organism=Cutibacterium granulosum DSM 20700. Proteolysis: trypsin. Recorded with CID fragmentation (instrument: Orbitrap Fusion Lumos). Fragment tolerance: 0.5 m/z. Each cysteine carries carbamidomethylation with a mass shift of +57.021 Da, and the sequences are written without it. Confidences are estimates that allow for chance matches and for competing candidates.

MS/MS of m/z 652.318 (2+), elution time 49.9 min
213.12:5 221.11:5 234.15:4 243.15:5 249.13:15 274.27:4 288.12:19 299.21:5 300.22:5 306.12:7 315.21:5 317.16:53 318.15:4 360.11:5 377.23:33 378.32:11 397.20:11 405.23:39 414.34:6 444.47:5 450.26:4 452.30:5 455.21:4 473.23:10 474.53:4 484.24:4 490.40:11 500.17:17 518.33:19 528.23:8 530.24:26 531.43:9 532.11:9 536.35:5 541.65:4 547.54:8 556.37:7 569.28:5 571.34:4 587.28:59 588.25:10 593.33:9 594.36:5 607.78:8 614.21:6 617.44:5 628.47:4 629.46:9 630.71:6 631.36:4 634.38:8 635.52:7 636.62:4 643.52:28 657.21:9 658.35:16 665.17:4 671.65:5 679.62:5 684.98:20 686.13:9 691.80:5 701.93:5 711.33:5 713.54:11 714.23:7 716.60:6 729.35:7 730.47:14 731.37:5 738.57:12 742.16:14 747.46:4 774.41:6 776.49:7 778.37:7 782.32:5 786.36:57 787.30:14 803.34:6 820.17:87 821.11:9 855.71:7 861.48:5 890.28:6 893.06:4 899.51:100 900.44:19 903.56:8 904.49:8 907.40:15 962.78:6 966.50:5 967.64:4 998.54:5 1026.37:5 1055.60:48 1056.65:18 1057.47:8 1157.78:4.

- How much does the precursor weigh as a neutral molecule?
  Take the m/z, subtract 1.00728, multiply what remains by 2, and you get 1302.621 Da.

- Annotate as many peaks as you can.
  899.51: y7 | 786.36: y6 | 1055.60: y9 | 405.23: b4 | 377.23: a4 | 643.52: precursor-H2O^2+ | 288.12: b3-H2O | 518.33: b5 | 900.44: y7 M+1 | 1056.65: y9 M+1 | 907.40: b8 | 249.13: b2 | 787.30: y6 M+1 | 397.20: y3 | 657.21: y5 | 528.23: y4 | 306.12: b3 | 776.49: b7 | 998.54: y8 | 221.11: a2 | 234.15: y2 | 450.26: y7^2+

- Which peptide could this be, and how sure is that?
  FTGVIEEMYSK
How sure: near certain, 99%

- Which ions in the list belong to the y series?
  y2, y3, y4, y5, y6, y7, y8 and y9.

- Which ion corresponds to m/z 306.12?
  That's b3 at m/z 306.12, in other words the first 3 residues (FTG), charge 1+.

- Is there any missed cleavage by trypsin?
  Missed sites: 0.

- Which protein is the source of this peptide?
  Putative long-chain-fatty-acid--CoA ligase/synthetase (H641_02713, U1FEK8), residues 80 to 90.